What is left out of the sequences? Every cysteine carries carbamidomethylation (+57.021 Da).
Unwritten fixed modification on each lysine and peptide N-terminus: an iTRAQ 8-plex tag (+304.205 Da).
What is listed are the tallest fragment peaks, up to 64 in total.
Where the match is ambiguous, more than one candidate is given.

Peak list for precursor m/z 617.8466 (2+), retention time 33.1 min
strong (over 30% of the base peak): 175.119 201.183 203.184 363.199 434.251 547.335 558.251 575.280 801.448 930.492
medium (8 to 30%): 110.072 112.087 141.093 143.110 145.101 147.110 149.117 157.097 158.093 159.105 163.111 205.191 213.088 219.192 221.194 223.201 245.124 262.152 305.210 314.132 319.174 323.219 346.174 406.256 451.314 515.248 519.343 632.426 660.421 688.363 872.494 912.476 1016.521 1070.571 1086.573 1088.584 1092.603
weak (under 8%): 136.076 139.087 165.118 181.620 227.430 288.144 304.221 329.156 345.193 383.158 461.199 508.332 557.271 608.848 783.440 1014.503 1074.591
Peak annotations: 175.119 = y1; 262.152 = y2; 363.199 = y3; 575.280 = y5; 288.144 = y5²⁺; 688.363 = y6; 801.448 = y7; 434.251 = b1; 547.335 = b2; 660.421 = b3; 158.093 = y1-NH3; 245.124 = y2-NH3; 346.174 = y3-NH3; 461.199 = y4-NH3; 557.271 = y5-H2O; 558.251 = y5-NH3; 783.440 = y7-H2O; 519.343 = a2; 632.426 = a3; 608.848 = prec-H2O²⁺; 213.088 = int. PD; 314.132 = int. PDT; 112.087 = immonium R-NH3; 305.210 = tag ion
Top candidate: ELIPDTSR
Reliability: 99%
Also possible: n/a
Mods: only the fixed ones; Error: -6.9 ppm; Cleavages seen: 6 of 7; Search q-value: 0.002; Organism: Capra hircus; Neutral mass: 1233.679 Da; Residues the ladder does not order: P4-D5

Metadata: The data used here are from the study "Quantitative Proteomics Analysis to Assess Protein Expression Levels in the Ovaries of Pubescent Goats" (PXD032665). The biological source of the sample is Capra hircus. Conditions of this sample: strain: Anhui white goat; material: ovary; itraq mix: prepubertal and pubertal ovaries. Protease for the digest: trypsin. Recorded on Q Exactive HF.